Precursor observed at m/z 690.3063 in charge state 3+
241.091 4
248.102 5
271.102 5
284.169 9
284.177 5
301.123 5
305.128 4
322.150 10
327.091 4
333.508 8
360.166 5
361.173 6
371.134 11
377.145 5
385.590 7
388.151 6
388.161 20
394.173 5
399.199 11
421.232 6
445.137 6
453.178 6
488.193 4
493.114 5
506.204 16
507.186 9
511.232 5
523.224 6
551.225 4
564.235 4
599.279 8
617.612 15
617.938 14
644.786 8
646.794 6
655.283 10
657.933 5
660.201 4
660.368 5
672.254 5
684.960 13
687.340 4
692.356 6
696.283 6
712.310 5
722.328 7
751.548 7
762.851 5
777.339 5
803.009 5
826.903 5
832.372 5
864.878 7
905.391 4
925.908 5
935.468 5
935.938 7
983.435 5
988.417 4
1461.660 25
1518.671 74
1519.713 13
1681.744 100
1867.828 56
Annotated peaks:
284.169  y2 +HK
399.199  y3 +D
599.279  y5 +AE
1461.660  y13
1518.671  y14 +G
1681.744  y15 +Y
1867.828  y16 +W
388.161  b3 +SNW
551.225  b4 +Y
722.328  y13-H2O^2
832.372  y15-H2O^2
925.908  y16-NH3^2
371.134  b3-NH3
360.166  a3
ID: SNWYGGNDYGDKLAEDHK (very likely)
PTMs: none | Calculated monoisotopic mass: 2067.8922 Da | Matched intensity: 51% | From protein: Small ribosomal subunit protein uS3 (rpsC, A5FMZ4) | Organism: Flavobacterium johnsoniae | Precursor neutral mass: 2067.897 Da | Termini: one end was not made by the enzyme | Order not fixed by the main ion series: S1-N2, G6-L13, A14-E15, H17-K18

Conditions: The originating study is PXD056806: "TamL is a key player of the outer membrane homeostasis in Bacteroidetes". Biological source: Flavobacterium johnsoniae. Conditions of this sample: medium: CYE medium. Cleavage enzyme: trypsin. The peptides were measured on timsTOF Pro.